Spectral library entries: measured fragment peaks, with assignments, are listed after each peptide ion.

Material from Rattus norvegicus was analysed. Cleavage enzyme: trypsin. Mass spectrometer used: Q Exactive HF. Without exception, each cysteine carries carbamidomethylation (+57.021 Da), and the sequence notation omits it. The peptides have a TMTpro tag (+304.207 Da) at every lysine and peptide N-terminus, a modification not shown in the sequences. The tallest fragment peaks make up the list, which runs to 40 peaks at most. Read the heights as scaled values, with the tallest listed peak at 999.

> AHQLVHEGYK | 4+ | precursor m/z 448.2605
110.071 999 immonium H
136.076 257 immonium Y
230.170 37
243.162 64
267.109 48 HE internal
305.215 100 intact tag
323.225 39
343.209 49
348.257 64 a1
376.252 364 b1
388.288 34
451.320 418 y1
469.257 39 y5^2+
485.316 49 a2
513.311 283 b2
530.337 109
613.376 90 a3
614.384 125 y2
628.378 36
641.369 492 b3
671.405 262 y3
709.432 43
726.458 76 a4
754.454 399 b4
800.448 129 y4
825.526 74 a5
836.496 43 b5-NH3
853.521 307 b5
938.509 89
962.586 44
991.583 100
1120.626 51
1176.646 37 b8
1177.647 44 b8 13C
1260.702 39 y8-NH3
1346.809 34
1355.739 34
1374.804 78
1483.868 61
1511.864 105
Conf.: firm